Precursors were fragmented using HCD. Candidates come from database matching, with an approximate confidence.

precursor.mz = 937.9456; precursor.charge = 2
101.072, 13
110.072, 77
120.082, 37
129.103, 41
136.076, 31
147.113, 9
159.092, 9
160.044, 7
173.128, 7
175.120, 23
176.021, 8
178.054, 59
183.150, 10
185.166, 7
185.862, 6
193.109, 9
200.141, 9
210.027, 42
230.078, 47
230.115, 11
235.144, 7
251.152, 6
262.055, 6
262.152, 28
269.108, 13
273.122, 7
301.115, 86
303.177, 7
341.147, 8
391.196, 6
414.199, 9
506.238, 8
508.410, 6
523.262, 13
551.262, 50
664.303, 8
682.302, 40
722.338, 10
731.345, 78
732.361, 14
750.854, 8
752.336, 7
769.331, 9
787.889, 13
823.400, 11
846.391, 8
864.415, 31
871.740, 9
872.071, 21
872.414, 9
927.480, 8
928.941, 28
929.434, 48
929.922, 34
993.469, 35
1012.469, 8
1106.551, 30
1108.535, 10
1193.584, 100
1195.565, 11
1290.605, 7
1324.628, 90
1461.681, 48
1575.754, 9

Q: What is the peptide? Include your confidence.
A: NDALHMSLESLIC(+57.02)ESR, 0.99

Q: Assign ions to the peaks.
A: y10+ = 1193.584; y11+ = 1324.628; b3+ = 301.115; y12++ = 731.345; Imm-H = 110.072; b5+ = 551.262; precursor-NH3++ = 929.434; y12+ = 1461.681; b2+ = 230.078; b6+ = 682.302; y8+ = 993.469; y7+ = 864.415; y9+ = 1106.551; y2+ = 262.152; precursor-H2O++ = 928.941; y1+ = 175.120; a5+ = 523.262; int. HM = 269.108; y13++ = 787.889; y14++ = 823.400; y12-H2O++ = 722.338; b4+ = 414.199; y15-NH3++ = 872.414; b7+ = 769.331; y5+ = 664.303; b9++ = 506.238; a3+ = 273.122; int. LH = 251.152; y3+ = 391.196

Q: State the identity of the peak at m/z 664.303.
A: The ion y5+ accounts for m/z 664.303: the last 5 residues (ICESR), charge 1+.

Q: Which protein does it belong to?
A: Unconventional myosin-VI (MYO6, Q9UM54), residues 598 to 613.